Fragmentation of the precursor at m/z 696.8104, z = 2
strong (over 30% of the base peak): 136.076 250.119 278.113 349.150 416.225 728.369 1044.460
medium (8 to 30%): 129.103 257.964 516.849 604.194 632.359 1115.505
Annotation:
136.076 → Imm-Y
250.119 → a2
278.113 → b2
349.150 → b3
416.225 → y4
728.369 → y7
1044.460 → y10
1115.505 → y11
Rank 1: NYASNDPTNPSGR, 0.90
Mods: none; Chemical formula: C56H85N19O23; Mass error: -0.2 ppm; Intensity explained: 78%; Neutral mass: 1391.606 Da; Order not shown by the fragments: N1-Y2, S4-D6, P7-N9, P10-R13

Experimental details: enzyme=trypsin. MS2 spectra: HCD, acquired on Q Exactive HF.